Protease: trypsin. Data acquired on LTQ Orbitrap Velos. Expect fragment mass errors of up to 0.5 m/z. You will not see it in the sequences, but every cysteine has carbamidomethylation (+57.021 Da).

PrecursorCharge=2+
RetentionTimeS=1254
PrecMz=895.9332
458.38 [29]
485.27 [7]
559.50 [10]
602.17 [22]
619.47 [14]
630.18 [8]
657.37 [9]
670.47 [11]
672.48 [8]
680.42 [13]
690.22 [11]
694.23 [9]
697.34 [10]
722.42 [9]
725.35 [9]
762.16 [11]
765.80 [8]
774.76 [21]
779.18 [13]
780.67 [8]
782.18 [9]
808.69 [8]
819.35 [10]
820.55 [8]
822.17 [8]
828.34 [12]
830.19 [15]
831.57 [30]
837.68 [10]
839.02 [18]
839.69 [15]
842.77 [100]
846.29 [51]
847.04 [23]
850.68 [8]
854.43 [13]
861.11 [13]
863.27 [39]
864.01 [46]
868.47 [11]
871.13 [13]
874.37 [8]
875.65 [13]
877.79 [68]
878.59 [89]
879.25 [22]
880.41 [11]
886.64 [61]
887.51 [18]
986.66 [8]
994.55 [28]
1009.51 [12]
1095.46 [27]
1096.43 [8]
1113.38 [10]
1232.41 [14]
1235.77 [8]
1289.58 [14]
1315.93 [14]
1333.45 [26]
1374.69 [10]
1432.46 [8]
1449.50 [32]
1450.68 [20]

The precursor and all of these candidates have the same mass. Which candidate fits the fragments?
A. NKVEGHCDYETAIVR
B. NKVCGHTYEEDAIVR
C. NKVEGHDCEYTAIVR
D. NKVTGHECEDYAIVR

Choice B, NKVCGHTYEEDAIVR. How many b and y ions does each candidate match? 9 for A, 13 for B, 11 for C and 7 for D.

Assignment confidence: 99%
Fragment ions:
| m/z | ion |
|---|---|
| 458.38 | y(4) |
| 485.27 | b(4)-NH3 |
| 725.35 | y(12)²⁺ |
| 765.80 | y(13)-H2O²⁺ |
| 779.18 | b(7)-H2O |
| 831.57 | y(7) |
| 839.02 | y(14)²⁺ |
| 886.64 | p-H2O²⁺ |
| 994.55 | y(8) |
| 1095.46 | y(9) |
| 1096.43 | y(9) isotope |
| 1232.41 | y(10) |
| 1289.58 | y(11) |
| 1333.45 | b(11) |
| 1432.46 | y(12)-NH3 |
| 1449.50 | y(12) |
| 1450.68 | y(12) isotope |